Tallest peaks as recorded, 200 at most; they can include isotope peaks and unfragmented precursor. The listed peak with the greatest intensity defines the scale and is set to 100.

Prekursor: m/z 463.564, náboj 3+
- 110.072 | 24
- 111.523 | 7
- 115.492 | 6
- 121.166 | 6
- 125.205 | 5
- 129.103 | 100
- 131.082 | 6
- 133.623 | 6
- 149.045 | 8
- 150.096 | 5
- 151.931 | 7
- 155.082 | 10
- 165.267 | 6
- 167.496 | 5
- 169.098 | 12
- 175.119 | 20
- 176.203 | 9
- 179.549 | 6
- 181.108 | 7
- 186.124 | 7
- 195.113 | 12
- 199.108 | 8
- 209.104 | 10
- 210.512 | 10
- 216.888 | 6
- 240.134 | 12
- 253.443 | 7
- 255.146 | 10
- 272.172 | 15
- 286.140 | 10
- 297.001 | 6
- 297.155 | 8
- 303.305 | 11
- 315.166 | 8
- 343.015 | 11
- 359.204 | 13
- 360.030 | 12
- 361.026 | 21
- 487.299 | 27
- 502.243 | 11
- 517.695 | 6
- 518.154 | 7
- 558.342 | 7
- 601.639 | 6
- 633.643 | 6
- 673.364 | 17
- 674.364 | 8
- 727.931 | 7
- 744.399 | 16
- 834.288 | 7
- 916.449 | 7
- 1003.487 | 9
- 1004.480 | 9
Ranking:
1. GKEASGDAGEKSPR	0.99
PTMs: none
Monoisotopic mass: 1387.6692 Da
Backbone bonds with an ion: 10 of 13
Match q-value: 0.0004
Order taken from the database: G1-K2, G6-D7, G9-E10
Peak identities:
- y4+, 487.299
- y1+, 175.119
- y6+, 673.364
- y7+, 744.399
- y2+, 272.172
- y3+, 359.204
- b2-NH3+, 169.098
- y10++, 502.243
- y2-NH3+, 255.146
- y10+, 1003.487
- b3+, 315.166
- y6+ iso1, 674.364
- b3-H2O+, 297.155
- b2+, 186.124
- y9+, 916.449

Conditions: Species: Mus musculus. Digested with trypsin. Mass spectrometer: Q Exactive HF. Fragmentation method: HCD.